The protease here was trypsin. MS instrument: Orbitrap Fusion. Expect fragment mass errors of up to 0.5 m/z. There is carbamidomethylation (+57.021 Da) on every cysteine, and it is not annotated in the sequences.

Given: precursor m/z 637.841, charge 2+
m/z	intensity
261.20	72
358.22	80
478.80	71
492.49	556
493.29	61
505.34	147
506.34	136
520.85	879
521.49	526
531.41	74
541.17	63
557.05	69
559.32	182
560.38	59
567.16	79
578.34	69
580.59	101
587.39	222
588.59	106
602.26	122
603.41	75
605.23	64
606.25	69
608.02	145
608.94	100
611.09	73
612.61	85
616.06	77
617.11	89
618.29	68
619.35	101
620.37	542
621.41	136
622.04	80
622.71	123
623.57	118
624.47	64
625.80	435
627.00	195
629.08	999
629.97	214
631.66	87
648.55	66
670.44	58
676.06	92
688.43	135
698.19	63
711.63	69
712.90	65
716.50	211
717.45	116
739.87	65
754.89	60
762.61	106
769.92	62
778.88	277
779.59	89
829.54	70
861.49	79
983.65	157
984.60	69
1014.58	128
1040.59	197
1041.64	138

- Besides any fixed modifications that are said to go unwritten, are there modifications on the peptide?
  Negative.

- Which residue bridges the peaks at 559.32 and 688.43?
  Subtraction gives 129.11, which matches the residue mass of glutamate (E) (129.04).

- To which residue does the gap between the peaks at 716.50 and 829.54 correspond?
  The difference is 113.04, which corresponds to leucine or isoleucine (L/I), residue mass 113.08.

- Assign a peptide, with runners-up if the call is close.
  1) AYGPGLEGGLVNK: 99%

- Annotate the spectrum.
  629.08 prec-H2O++, 520.85 y11++, 492.49 y10++, 587.39 y6, 716.50 y7, 1040.59 y11, 559.32 b6, 983.65 y10, 1041.64 y11 M+1, 688.43 b7, 1014.58 b11, 717.45 y7 M+1, 588.59 y6 M+1, 531.41 a6, 261.20 y2, 829.54 y8, 984.60 y10 M+1, 560.38 b6 M+1, 670.44 b7-H2O

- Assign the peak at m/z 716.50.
  Assignment for m/z 716.50: y7, i.e. the last 7 residues (EGGLVNK), charge 1+.

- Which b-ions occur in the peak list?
  b6, b7 and b11.